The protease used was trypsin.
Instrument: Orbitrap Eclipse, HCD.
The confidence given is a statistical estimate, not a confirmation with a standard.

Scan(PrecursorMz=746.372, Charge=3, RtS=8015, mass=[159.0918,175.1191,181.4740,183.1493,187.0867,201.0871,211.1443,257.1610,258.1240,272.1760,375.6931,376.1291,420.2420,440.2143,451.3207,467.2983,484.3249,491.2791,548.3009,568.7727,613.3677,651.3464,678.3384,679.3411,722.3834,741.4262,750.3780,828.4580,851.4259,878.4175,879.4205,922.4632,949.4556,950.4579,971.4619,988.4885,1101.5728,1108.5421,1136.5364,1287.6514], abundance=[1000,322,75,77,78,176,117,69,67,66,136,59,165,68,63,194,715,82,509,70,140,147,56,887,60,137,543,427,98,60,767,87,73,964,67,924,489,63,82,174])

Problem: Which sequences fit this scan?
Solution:
  (+304.21)-DAGMAEAWLC(+57.02)SQEPLVR	99%

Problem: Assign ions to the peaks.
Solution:
immonium W: 159.0918
y1: 175.1191
int(PL-CO): 183.1493
int(AE): 201.0871
int(PL): 211.1443
y2-NH3: 257.1610
int(AW): 258.1240
int(C(+57.02)SQ): 376.1291
b1: 420.2420
y4-NH3: 467.2983
y4: 484.3249
b2: 491.2791
b3: 548.3009
y5: 613.3677
a4: 651.3464
b4: 679.3411
a5: 722.3834
y6: 741.4262
b5: 750.3780
y7: 828.4580
a6: 851.4259
b6: 879.4205
a7: 922.4632
b7: 950.4579
y8-NH3: 971.4619
y8: 988.4885
y9: 1101.5728
a8: 1108.5421
b8: 1136.5364
y10: 1287.6514

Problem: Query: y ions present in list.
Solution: y1, y4, y5, y6, y7, y8, y9 and y10.

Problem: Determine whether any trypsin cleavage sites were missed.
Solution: No site was missed.

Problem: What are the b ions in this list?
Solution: b1, b2, b3, b4, b5, b6, b7 and b8.

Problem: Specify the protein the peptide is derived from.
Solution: Spectrin beta chain, non-erythrocytic 2 (SPTBN2, O15020, Homo sapiens), residues 2021 to 2037 (not unique: other genes encoding it, 1).